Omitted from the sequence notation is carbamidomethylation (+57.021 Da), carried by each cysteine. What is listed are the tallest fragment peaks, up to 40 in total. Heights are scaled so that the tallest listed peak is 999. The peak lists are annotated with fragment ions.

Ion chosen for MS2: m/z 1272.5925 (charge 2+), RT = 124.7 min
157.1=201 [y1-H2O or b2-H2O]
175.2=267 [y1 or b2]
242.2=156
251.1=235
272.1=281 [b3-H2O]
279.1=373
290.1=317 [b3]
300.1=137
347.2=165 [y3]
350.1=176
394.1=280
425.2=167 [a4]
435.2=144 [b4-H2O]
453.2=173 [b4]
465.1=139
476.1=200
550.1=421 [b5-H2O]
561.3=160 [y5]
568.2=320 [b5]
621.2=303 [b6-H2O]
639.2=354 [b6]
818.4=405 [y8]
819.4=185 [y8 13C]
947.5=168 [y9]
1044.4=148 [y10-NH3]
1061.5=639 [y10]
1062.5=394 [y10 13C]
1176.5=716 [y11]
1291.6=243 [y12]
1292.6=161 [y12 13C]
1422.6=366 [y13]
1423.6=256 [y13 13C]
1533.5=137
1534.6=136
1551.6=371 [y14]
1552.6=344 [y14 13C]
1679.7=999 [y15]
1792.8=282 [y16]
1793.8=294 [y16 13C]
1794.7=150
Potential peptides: {"SSDYDAIIKEMDDNEGSLTLATR": "confident, 99%"}
Monoisotopic mass: 2543.1697 Da | Explained intensity: 81% | Bond coverage: 15 of 22 | Protein match: Bifunctional purine biosynthesis protein PurH (purH, Q8X611) | Position in protein: 150-172 | Protein's organism: Escherichia coli | Precursor neutral mass: 2543.170 Da | Residues whose order the peaks leave open: S1-D3, G16-L18, T19-L20, A21-R23

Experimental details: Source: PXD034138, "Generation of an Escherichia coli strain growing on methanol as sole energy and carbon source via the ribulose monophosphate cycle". The biological material was derived from Escherichia coli. Experimental condition: material: cells. Proteins were digested with trypsin. Which instrument? Orbitrap Fusion Lumos. The fragment scans are low resolution (about ±0.5 m/z).